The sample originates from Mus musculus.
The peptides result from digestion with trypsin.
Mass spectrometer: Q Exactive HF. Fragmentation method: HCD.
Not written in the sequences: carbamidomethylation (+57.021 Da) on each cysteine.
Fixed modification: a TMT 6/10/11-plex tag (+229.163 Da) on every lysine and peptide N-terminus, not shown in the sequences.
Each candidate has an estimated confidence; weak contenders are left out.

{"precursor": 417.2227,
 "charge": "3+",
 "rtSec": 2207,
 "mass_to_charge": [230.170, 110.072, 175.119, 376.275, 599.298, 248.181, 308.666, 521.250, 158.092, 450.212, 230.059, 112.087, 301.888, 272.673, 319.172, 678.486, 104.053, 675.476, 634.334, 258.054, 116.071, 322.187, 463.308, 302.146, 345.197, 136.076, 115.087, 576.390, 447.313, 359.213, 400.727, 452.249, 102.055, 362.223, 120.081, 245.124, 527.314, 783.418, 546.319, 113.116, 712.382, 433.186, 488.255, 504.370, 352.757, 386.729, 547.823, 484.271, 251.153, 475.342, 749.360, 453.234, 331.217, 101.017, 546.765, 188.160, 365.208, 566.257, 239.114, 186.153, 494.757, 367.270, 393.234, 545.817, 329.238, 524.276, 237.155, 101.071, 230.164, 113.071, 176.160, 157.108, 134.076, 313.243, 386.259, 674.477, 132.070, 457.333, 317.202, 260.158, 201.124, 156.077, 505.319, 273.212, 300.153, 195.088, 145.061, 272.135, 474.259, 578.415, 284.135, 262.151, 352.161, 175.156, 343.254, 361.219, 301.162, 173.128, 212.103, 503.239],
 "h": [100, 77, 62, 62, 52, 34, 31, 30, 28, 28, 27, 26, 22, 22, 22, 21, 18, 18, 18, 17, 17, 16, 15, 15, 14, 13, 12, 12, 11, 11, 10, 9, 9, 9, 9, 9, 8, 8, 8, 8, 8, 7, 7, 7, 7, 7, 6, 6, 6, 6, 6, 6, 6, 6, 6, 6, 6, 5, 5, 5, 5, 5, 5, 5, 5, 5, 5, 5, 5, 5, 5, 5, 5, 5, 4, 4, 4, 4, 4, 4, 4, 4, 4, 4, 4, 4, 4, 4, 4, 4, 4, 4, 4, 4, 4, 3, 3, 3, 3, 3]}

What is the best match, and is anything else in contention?
DRDLAMGSR (0.99)

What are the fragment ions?
230.170: intact tag; 175.119: y1; 599.298: b3-NH3; 308.666: b3^2; 521.250: y5; 158.092: y1-NH3; 450.212: y4; 112.087: R-NH3 immonium; 319.172: y3; 104.053: M immonium; 634.334: y6; 302.146: y3-NH3; 345.197: b1; 400.727: b5^2; 245.124: y2-NH3; 783.418: b5-NH3; 712.382: b4-NH3; 433.186: y4-NH3; 484.271: b2-NH3; 251.153: b2^2; 749.360: y7; 453.234: y8^2; 365.208: b4^2; 494.757: b7^2; 157.108: y1-H2O; 317.202: a1; 300.153: b3-NH3^2; 262.151: y2; 301.162: y3-H2O; 503.239: y5-H2O

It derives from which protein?
Coiled-coil domain-containing protein 9B (Ccdc9b, A3KGF9), residues 294 to 302.

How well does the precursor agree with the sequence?
Error in ppm: +1.2 (calculated m/z 417.2222).

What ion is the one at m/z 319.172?
m/z 319.172 is labelled y3, which refers to the last 3 residues (GSR), charge 1+.